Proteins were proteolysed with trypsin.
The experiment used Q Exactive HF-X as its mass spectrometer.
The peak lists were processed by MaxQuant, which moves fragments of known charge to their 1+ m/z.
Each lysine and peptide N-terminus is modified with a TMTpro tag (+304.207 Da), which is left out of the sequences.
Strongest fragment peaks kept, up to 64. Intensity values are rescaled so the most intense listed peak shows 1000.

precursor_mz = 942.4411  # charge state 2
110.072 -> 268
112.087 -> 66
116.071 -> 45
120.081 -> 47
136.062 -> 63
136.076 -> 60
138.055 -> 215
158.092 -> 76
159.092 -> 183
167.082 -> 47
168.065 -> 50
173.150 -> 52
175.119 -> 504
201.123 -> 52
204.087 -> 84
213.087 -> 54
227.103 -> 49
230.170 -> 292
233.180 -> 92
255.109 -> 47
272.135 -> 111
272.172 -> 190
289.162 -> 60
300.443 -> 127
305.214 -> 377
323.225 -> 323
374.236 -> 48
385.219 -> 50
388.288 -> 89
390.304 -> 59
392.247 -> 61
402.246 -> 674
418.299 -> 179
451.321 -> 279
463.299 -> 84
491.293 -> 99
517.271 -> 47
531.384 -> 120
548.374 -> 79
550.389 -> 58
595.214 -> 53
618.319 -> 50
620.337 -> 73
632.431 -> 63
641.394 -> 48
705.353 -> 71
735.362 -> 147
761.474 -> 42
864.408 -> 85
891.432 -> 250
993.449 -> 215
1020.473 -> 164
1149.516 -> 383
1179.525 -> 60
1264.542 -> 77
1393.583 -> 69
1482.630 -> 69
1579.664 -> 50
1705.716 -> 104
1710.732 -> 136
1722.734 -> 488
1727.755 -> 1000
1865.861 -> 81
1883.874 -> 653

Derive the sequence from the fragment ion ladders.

With m/z 942.4411 and charge 2+, the precursor has a neutral mass of 1882.868 Da.

y ladder from the C-terminus, baseline water + proton = 19.018:
y1 175.119: +156.101 = R
y2 289.162: +114.043 = N
y3 402.246: +113.084 = L/I
y4 517.271: +115.025 = D
y5 618.319: +101.048 = T
y6 705.353: +87.034 = S
y7 891.432: +186.079 = W
y8 1020.473: +129.041 = E
y9 1149.516: +129.043 = E
y10 1264.542: +115.026 = D
y11 1393.583: +129.041 = E
What is left from the last y ion to MH+: 490.29 = W with the terminal +304.21

Take a proton (1.007) as the start and read the b series from the N-terminus:
b1 491.293: +490.286 = W with the terminal +304.21
b2 620.337: +129.044 = E
b3 735.362: +115.025 = D
b4 864.408: +129.046 = E
b5 993.449: +129.041 = E
b6 1179.525: +186.076 = W
b(n) 1482.630: +303.105 = an unassigned stretch
From the end of the b ladder to the whole peptide (MH+, less water): 383.23 = an unassigned stretch

The peptide that matches is WEDEEWSTDLNR, with a calculated mass of 1882.866 Da. Note that the steps do not separate L from I.

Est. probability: 99%
Assignments: 112.087 (Imm-R-17), 158.092 (y1-17), 159.092 (Imm-W), 175.119 (y1), 272.135 (y2-17), 289.162 (y2), 305.214 (tag ion), 385.219 (y3-17), 402.246 (y3), 463.299 (a1), 491.293 (b1), 517.271 (y4), 618.319 (y5), 620.337 (b2), 705.353 (y6), 735.362 (b3), 864.408 (b4), 891.432 (y7), 993.449 (b5), 1020.473 (y8), 1149.516 (y9), 1179.525 (b6), 1264.542 (y10), 1393.583 (y11), 1482.630 (b9), 1883.874 (parent)